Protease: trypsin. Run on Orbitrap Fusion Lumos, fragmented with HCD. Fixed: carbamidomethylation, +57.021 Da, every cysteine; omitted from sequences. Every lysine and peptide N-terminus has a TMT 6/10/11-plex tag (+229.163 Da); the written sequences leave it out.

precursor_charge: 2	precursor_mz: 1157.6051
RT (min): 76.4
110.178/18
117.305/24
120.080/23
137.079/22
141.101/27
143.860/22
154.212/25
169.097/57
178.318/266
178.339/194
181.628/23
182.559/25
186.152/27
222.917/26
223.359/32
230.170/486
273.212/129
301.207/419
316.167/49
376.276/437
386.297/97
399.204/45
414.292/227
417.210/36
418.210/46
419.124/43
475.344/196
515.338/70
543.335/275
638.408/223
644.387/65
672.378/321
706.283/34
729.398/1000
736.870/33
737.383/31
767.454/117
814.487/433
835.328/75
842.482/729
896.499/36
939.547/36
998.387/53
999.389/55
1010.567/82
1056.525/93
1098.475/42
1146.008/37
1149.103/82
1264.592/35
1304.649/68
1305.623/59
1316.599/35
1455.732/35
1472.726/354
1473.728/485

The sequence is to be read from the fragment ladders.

The precursor is at m/z 1157.6051, its charge is 2+, and its neutral mass is 2313.196 Da.

y series from the C-terminal end, starting value H2O + H+ (19.018):
y1 376.276: +357.258 = K(+229.16)
y2 475.344: +99.068 = V
y3 638.408: +163.064 = Y
y4 767.454: +129.046 = E
y5 896.499: +129.045 = E
y6 1056.525: +160.026 = C(+57.02)
y8 1304.649: +248.124 = tentatively F + T, order unknown
y10 1472.726: +168.077 = tentatively A + P, order unknown
Subtract the last y ion from the whole peptide (MH+): 841.48 = an open gap

b series, read from the N-terminus, starting from a proton (1.007):
b1 301.207: +300.200 = A with the terminal +229.16
b2 414.292: +113.085 = L/I
b3 543.335: +129.043 = E
b4 672.378: +129.043 = E
b5 729.398: +57.020 = G
b6 842.482: +113.084 = L/I
b8 1010.567: +168.085 = tentatively A + P, order unknown

Putting the steps together: ALEEGL[168.085 Da][248.124 Da]CEEYVK. This is not a full sequence. Read L as L or I.

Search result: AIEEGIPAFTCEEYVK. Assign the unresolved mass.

The gap of 168.085 is PA, calculated 168.090.
The gap of 248.124 is FT, calculated 248.116.
Whole peptide: calculated 2313.197 Da, measured 2313.196.

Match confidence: secure
Marked peaks: 120.080 (immonium F); 141.101 (PA-28 internal); 169.097 (PA internal); 230.170 (cleaved tag); 273.212 (a1); 301.207 (b1); 316.167 (PAF internal); 376.276 (y1); 386.297 (a2); 414.292 (b2); 419.124 (CEE internal); 475.344 (y2); 515.338 (a3); 543.335 (b3); 638.408 (y3); 644.387 (a4); 672.378 (b4); 706.283 (PAFTCE internal); 729.398 (b5); 736.870 (y10^2); 767.454 (y4); 814.487 (a6); 842.482 (b6); 896.499 (y5); 1010.567 (b8); 1056.525 (y6); 1149.103 (p-17^2); 1304.649 (y8); 1472.726 (y10); 1473.728 (y10 isotope)